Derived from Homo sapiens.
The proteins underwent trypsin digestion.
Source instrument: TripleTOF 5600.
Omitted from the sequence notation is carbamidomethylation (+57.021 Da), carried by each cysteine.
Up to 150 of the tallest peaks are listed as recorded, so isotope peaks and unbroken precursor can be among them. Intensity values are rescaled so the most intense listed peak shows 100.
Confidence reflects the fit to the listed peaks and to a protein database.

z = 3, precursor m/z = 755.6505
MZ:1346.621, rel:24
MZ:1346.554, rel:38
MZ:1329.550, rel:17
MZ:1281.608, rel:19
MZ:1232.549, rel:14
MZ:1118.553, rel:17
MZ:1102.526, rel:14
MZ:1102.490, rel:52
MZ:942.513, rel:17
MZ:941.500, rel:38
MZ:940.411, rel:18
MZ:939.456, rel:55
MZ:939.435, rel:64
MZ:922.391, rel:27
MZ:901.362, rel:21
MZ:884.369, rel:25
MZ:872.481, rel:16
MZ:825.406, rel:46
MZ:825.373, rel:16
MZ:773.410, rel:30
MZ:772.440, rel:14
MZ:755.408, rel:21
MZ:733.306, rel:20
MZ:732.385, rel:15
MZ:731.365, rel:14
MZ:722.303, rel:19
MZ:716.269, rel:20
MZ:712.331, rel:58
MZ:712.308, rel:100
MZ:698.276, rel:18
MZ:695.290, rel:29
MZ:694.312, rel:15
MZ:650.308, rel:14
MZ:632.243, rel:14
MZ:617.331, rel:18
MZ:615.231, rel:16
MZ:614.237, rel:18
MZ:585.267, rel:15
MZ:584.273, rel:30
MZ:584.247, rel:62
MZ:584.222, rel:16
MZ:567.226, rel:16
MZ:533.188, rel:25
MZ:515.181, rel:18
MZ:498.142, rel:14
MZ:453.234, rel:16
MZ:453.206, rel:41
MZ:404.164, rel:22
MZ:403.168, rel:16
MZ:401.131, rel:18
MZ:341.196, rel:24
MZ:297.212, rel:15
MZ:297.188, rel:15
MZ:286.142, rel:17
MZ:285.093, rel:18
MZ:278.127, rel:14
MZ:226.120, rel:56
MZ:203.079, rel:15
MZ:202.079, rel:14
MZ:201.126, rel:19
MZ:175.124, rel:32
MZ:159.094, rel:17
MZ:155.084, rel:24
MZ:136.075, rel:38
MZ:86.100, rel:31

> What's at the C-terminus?
R = arginine.

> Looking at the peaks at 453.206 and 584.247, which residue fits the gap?
It works out to 131.041, which fits methionine (M) (residue mass 131.040).

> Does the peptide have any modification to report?
No modification to report.

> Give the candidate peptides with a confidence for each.
1. NSDDTVTWDEYNIQMYDR | confident, 99%

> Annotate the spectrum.
y5+ at 712.31, y7+ at 939.44, y4+ at 584.25, y8+ at 1102.49, y6+ at 825.41, y3+ at 453.21, Imm-Y at 136.08, y10+ at 1346.55, y5-NH3+ at 695.29, y7-NH3+ at 922.39, b5+ at 533.19, b8-H2O+ at 901.36, b7+ at 733.31, b7-NH3+ at 716.27, b5-H2O+ at 515.18, b6-H2O+ at 614.24, Imm-W at 159.09, y10-NH3+ at 1329.55, y4-NH3+ at 567.23, b6-NH3+ at 615.23, b6+ at 632.24, b2+ at 202.08

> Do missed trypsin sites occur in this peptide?
None were missed.

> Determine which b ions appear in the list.
b2, b5, b6 and b7.